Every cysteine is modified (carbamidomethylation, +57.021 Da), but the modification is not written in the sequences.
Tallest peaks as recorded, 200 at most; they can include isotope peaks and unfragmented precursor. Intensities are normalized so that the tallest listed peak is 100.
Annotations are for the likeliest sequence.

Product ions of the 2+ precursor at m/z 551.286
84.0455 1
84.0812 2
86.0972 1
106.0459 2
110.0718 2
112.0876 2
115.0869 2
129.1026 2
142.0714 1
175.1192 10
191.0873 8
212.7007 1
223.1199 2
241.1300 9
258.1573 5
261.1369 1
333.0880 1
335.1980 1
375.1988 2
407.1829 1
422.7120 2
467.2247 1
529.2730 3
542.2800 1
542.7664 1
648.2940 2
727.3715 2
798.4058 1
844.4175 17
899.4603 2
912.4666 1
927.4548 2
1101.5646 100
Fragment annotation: y1 +R at 175.1192; y3 +AE at 375.1988; y6 +GSE at 648.2940; y8 +PV at 844.4175; y8^2+ at 422.7120; b2 +TR at 258.1573; b7 at 727.3715; b8 +A at 798.4058; b9 +E at 927.4548; b2-NH3 at 241.1300; a9 at 899.4603; parent-H2O^2+ at 542.2800; parent at 1101.5646; immonium E-H2O at 84.0455; immonium R-NH3 at 112.0876
Match: TRPVGSEAER [0.90]
Explained intensity: 84%; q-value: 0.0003; Protein: 3-oxoacyl-[acyl-carrier-protein] reductase FabG1 (fabG1, A0ABY3YS77); Organism: Streptomyces rimosus

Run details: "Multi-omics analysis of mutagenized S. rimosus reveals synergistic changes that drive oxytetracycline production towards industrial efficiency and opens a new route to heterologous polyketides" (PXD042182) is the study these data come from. Species of origin: Streptomyces rimosus subsp. rimosus. Sample details: material: cells. The protein sample was treated with trypsin for digestion. Mass spectrometer used: Q Exactive HF. Multiply charged fragments may be listed at their singly charged m/z, since the data were charge-deconvoluted.